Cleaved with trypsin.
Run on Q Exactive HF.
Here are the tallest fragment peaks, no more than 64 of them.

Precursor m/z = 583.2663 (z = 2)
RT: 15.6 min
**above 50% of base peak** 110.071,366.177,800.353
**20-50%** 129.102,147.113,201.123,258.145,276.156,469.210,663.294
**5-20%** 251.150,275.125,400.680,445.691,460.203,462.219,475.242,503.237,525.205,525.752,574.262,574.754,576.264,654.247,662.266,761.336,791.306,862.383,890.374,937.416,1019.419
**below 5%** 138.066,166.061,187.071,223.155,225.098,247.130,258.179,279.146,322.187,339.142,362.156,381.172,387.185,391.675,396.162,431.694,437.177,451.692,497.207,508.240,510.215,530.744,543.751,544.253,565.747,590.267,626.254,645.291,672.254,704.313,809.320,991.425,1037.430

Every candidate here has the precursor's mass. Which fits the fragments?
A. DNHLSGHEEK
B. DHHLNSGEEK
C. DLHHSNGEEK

C, sequence DLHHSNGEEK.

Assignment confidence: 99%
Peak identities: imm. H at 110.071, y7 at 800.353, b3 at 366.177, y6 at 663.294, y8^2 at 469.210, y1-H2O at 129.102, y2-H2O at 258.145, y1 at 147.113, y2 at 276.156, a2 at 201.123, b8 at 890.374, y7^2 at 400.680, internal HH at 275.125, b4 at 503.237, y5 at 576.264, b9 at 1019.419, a4 at 475.242, internal LH at 251.150, y9^2 at 525.752, y8 at 937.416, y8-H2O^2 at 460.203, parent-NH3^2 at 574.754, y4 at 462.219, b7 at 761.336, b8^2 at 445.691, parent-H2O^2 at 574.262, a8 at 862.383, b5 at 590.267, y6-H2O at 645.291, internal HH-CO at 247.130, b7^2 at 381.172, y3-H2O at 387.185, internal HS at 225.098, b6 at 704.313, y7-H2O^2 at 391.675, internal HSNG at 396.162, a9 at 991.425, internal GE at 187.071, b9^2 at 510.215, internal LH-CO at 223.155, internal HSN at 339.142, b8-NH3^2 at 437.177, internal HHS at 362.156